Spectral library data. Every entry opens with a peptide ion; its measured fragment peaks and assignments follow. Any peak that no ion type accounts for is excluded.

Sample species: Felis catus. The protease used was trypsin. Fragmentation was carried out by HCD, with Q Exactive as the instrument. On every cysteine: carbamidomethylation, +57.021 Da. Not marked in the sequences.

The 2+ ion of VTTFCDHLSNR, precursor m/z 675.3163
	110.071: 116 H immonium
	120.081: 256 F immonium
	133.043: 127 C(cam) immonium
	173.128: 716 a2
	175.106: 41 internal TT-CO
	175.119: 361 y1
	183.113: 468 b2-H2O
	185.092: 145 internal TT-H2O
	201.123: 504 b2
	203.102: 209 internal TT
	221.128: 355 internal TF-CO
	249.123: 126 internal TF
	276.066: 46 internal CD
	284.161: 699 b3-H2O
	289.161: 153 y2
	302.171: 45 b3
	313.672: 135 y5(2+)
	376.193: 717 y3
	431.228: 119 b4-H2O
	451.200: 310 y7(2+)
	489.279: 529 y4
	524.734: 682 y8(2+)
	566.254: 429 y9-H2O(2+)
	575.258: 864 y9(2+)
	616.777: 208 y10-H2O(2+)
	625.784: 758 y10(2+)
	741.364: 670 y6
	833.360: 192 a7
	861.358: 57 b7
	884.375: 52 y7-NH3
	901.393: 1000 y7
	1048.460: 540 y8
	1132.484: 53 y9-NH3
	1149.512: 523 y9
	1250.560: 60 y10
Reliability: confident, 99%

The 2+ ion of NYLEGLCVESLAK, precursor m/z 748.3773
	102.055: 68 E immonium
	129.102: 442 y1-H2O
	136.076: 629 Y immonium
	147.113: 249 y1
	200.140: 115 y2-H2O
	250.119: 1000 a2
	278.113: 376 b2
	391.198: 469 b3
	418.264: 121 y4
	806.402: 197 y7
	976.516: 413 y9
	1105.546: 309 y10
	1218.642: 220 y11
Reliability: confident, 99%